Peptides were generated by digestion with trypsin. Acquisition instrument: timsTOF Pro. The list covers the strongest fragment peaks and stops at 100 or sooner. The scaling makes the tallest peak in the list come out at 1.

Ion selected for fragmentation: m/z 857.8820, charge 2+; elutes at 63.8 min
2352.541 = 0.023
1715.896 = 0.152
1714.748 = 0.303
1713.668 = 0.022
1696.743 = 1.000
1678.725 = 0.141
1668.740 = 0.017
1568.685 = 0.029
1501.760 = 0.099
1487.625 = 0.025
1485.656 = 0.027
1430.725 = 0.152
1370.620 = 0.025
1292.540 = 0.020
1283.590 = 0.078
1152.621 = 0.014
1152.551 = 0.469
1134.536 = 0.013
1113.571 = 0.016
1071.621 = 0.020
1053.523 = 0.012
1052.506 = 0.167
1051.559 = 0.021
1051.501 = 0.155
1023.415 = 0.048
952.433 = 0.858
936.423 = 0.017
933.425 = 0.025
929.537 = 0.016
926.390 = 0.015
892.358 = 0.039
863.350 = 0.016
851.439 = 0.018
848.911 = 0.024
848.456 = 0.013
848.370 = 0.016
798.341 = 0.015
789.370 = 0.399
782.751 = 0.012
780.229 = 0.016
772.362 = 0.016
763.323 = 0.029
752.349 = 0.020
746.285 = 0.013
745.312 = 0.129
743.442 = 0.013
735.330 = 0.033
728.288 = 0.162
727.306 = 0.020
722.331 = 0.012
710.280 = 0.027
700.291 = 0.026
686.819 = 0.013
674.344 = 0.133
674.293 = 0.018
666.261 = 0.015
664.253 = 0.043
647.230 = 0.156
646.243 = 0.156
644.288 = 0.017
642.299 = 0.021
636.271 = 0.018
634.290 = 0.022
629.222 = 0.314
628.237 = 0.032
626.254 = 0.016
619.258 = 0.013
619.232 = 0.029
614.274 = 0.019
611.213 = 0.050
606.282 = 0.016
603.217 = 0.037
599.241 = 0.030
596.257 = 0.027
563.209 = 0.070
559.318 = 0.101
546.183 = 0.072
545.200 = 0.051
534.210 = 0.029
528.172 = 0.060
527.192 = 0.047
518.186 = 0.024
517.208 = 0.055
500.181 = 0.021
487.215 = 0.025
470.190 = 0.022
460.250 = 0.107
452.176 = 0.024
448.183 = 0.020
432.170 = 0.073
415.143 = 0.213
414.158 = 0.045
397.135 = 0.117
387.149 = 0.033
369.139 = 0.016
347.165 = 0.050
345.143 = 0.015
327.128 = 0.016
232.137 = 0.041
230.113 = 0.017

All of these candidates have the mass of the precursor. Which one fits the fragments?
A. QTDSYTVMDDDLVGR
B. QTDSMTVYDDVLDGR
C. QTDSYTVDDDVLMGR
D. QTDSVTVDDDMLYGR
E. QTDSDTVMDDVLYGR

Answer: B

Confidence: 99%
Fragment assignments: 232.137 y2, 347.165 y3, 460.250 y4, 559.318 y5, 674.344 y6, 789.370 y7, 952.433 y8, 1051.501 y9, 1152.551 y10, 1283.590 y11, 642.299 y11++, 1370.620 y12, 1485.656 y13, 230.113 b2, 345.143 b3, 432.170 b4, 563.209 b5, 664.253 b6, 763.323 b7, 926.390 b8, 1134.536 y10-H2O, 1568.685 y14-H2O, 327.128 b3-H2O, 414.158 b4-H2O, 415.143 b4-NH3, 545.200 b5-H2O, 546.183 b5-NH3, 646.243 b6-H2O, 647.230 b6-NH3, 745.312 b7-H2O, 1023.415 b9-H2O, 735.330 a7, 1714.748 p, 1052.506 y9 isotope
Likely also present: ITAPDM[+15.9949]AAVSGAANVAIK [z=2] - 743.442 y8, 929.537 y10, 1430.725 y15, 1501.760 y16